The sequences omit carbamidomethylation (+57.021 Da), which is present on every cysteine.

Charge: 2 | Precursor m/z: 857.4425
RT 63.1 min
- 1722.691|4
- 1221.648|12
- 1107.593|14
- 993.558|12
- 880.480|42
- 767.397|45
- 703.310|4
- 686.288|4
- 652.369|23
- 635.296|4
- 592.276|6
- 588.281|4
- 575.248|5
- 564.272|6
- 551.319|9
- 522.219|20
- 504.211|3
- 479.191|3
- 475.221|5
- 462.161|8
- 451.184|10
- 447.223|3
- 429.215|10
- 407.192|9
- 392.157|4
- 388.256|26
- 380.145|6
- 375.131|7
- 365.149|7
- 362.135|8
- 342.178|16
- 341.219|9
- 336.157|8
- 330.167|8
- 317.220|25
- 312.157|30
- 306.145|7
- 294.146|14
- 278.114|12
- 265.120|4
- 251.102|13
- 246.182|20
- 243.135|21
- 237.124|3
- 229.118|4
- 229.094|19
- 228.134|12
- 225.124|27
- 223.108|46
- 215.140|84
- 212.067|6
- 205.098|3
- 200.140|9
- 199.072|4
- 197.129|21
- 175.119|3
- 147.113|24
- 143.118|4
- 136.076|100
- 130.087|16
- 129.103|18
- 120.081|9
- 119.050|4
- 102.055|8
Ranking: {"ELSYNNLIDTYAAVK": "99%"}
Modifications: none
Elemental formula: C77H120N18O26
Calculated mass: 1712.8621 Da
Error: +4.9 ppm
Explained intensity: 82%
Cleavages seen: 12 of 14
Source protein: Bifunctional purine biosynthesis protein PurH (purH, A0A0B7GX43)
Neutral mass: 1712.870 Da
Order taken from the database: E1-L2
Peaks accounted for:
- 1722.691|4 = ?
- 1221.648|12 = y11
- 1107.593|14 = ?
- 993.558|12 = y9
- 880.480|42 = y8
- 767.397|45 = y7
- 703.310|4 = b6-H2O
- 686.288|4 = ?
- 652.369|23 = y6
- 635.296|4 = ?
- 592.276|6 = ?
- 588.281|4 = ?
- 575.248|5 = ?
- 564.272|6 = ?
- 551.319|9 = y5
- 522.219|20 = ?
- 504.211|3 = ?
- 479.191|3 = SYNN internal
- 475.221|5 = b4-H2O
- 462.161|8 = ?
- 451.184|10 = DTYA internal
- 447.223|3 = ?
- 429.215|10 = ?
- 407.192|9 = TYAA internal
- 392.157|4 = YNN internal
- 388.256|26 = y4
- 380.145|6 = DTY internal
- 375.131|7 = ?
- 365.149|7 = SYN internal
- 362.135|8 = DTY-H2O internal
- 342.178|16 = NNL internal
- 341.219|9 = NLI internal
- 336.157|8 = TYA internal
- 330.167|8 = b3
- 317.220|25 = y3
- 312.157|30 = b3-H2O
- 306.145|7 = YAA internal
- 294.146|14 = ?
- 278.114|12 = YN internal
- 265.120|4 = TY internal
- 251.102|13 = SY internal
- 246.182|20 = y2
- 243.135|21 = b2
- 237.124|3 = TY-CO internal
- 229.118|4 = ID internal
- 229.094|19 = NN internal
- 228.134|12 = NL internal
- 225.124|27 = b2-H2O
- 223.108|46 = SY-CO internal
- 215.140|84 = a2
- 212.067|6 = ?
- 205.098|3 = ?
- 200.140|9 = NL-CO internal
- 199.072|4 = ?
- 197.129|21 = ?
- 175.119|3 = ?
- 147.113|24 = y1
- 143.118|4 = ?
- 136.076|100 = imm(Y)
- 130.087|16 = y1-NH3
- 129.103|18 = y1-H2O
- 120.081|9 = ?
- 119.050|4 = ?
- 102.055|8 = a1

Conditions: Experimental condition: material: cell pellet. The digesting enzyme was trypsin. These spectra were measured on Q Exactive.